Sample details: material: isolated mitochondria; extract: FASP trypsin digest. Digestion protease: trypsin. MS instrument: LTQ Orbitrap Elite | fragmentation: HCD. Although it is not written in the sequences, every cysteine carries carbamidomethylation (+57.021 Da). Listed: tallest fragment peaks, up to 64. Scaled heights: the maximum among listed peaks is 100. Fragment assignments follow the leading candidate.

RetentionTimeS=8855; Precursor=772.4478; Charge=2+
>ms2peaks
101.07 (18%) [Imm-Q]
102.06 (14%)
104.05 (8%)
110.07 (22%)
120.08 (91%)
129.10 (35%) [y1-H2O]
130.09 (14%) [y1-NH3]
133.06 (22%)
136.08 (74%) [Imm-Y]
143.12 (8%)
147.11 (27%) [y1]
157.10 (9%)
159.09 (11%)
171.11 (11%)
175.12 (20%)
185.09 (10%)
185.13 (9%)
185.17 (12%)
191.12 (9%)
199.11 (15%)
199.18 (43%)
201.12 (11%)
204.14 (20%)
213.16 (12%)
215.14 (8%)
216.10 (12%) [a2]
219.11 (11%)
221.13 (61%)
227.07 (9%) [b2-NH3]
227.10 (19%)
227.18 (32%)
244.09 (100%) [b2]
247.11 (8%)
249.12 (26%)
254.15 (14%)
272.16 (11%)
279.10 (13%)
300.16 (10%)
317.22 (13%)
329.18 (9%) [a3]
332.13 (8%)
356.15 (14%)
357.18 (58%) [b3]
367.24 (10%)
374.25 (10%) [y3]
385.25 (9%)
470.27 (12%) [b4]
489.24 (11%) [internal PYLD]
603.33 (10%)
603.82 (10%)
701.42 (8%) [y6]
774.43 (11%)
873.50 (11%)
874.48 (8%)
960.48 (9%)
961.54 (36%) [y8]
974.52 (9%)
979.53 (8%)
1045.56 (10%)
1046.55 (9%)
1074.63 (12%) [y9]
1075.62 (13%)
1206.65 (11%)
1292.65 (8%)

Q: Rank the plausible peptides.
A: DQLILPYLDVNLK - almost certain, 99%

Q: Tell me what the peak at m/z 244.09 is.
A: The peak at m/z 244.09 belongs to b2, i.e. the first 2 residues (DQ), charge 1+.